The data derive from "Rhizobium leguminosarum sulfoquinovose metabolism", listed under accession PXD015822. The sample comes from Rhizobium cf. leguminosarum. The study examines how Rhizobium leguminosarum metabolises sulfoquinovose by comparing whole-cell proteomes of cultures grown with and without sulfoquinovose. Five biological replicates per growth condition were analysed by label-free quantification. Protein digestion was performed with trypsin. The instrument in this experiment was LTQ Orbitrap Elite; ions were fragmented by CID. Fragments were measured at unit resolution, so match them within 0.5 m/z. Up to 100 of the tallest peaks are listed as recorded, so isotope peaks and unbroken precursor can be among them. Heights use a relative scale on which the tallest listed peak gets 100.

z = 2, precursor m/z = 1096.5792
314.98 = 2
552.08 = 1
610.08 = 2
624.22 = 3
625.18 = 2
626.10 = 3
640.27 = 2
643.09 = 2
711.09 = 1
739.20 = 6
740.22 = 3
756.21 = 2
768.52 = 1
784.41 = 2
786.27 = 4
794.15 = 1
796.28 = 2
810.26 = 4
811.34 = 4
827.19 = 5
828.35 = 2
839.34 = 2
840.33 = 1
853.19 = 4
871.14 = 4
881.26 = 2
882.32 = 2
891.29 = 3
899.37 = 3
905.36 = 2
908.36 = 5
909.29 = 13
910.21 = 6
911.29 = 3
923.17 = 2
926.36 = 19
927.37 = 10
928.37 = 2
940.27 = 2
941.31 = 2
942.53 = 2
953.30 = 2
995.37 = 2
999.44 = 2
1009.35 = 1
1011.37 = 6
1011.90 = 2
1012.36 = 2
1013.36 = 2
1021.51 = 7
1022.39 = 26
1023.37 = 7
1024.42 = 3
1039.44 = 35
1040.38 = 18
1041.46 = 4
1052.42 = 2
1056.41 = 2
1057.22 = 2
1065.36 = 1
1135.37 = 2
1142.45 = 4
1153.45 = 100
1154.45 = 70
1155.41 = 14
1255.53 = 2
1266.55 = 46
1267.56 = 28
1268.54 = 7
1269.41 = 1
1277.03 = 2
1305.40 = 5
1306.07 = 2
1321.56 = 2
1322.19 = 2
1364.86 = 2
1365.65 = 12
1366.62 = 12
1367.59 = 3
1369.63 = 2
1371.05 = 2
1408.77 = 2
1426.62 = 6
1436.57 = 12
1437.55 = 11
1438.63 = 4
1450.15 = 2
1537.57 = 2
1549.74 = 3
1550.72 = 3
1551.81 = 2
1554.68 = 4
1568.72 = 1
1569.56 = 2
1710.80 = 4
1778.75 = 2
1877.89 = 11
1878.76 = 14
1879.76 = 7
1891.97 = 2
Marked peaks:
624.22 → y6
999.44 → y10
1153.45 → y12
1266.55 → y13
1365.65 → y14
1436.57 → y15
1549.74 → y16
827.19 → b8
926.36 → b9
1039.44 → b10
1321.56 → b14
1778.75 → b18
1877.89 → b19
626.10 → b6-NH3
739.20 → b7-NH3
810.26 → b8-NH3
908.36 → b9-H2O
909.29 → b9-NH3
1021.51 → b10-H2O
1022.39 → b10-NH3
1011.37 → a10
740.22 → b7-NH3 isotope
828.35 → b8 isotope
910.21 → b9-NH3 isotope
927.37 → b9 isotope
1023.37 → b10-NH3 isotope
1040.38 → b10 isotope
1154.45 → y12 isotope
1267.56 → y13 isotope
1366.62 → y14 isotope
1437.55 → y15 isotope
1878.76 → b19 isotope
Best match: GGWDNLLAVIPGGASC[Carbamidomethyl]PIVPAK
Probability: 99%
Monoisotopic mass: 2191.1460 Da
Cleavages seen: 10 of 21
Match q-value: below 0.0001